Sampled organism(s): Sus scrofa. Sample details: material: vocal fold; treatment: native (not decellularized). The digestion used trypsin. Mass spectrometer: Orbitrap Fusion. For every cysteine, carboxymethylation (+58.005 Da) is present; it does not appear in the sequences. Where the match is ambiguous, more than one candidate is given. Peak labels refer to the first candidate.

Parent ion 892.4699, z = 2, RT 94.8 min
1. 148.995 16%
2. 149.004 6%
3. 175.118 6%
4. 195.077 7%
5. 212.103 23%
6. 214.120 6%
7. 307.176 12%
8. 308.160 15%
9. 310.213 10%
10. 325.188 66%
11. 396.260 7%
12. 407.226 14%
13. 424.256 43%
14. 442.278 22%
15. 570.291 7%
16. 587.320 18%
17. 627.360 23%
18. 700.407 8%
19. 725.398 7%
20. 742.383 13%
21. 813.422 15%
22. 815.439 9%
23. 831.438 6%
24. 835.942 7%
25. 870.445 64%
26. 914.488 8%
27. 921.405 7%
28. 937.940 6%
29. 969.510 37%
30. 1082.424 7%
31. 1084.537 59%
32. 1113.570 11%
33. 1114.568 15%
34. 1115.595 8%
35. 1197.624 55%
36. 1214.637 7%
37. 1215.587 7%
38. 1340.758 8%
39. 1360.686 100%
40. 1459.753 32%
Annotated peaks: 1360.69 [y(13)] | 325.19 [b(3)] | 870.45 [y(9)] | 1084.54 [y(11)] | 1197.62 [y(12)] | 424.26 [b(4)] | 969.51 [y(10)] | 1459.75 [y(14)] | 212.10 [b(2)] | 627.36 [y(6)] | 442.28 [y(4)] | 587.32 [b(5)] | 308.16 [b(3)-NH3] | 813.42 [y(8)] | 407.23 [b(4)-NH3] | 742.38 [y(7)] | 307.18 [b(3)-H2O] | 310.21 [internal PLV] | 815.44 [b(7)] | 700.41 [b(6)] | 914.49 [b(8)] | 570.29 [b(5)-NH3] | 396.26 [a(4)] | 195.08 [b(2)-NH3] | 175.12 [y(1)]
Candidate: NPLVYLDVGADGQPLGR (99%)
Modified residues: none; Mass error: -0.7 ppm; Intensity explained: 85%; Backbone bonds with an ion: 12 of 16; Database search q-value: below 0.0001; Protein's organism: Sus scrofa; Measured neutral mass: 1782.925 Da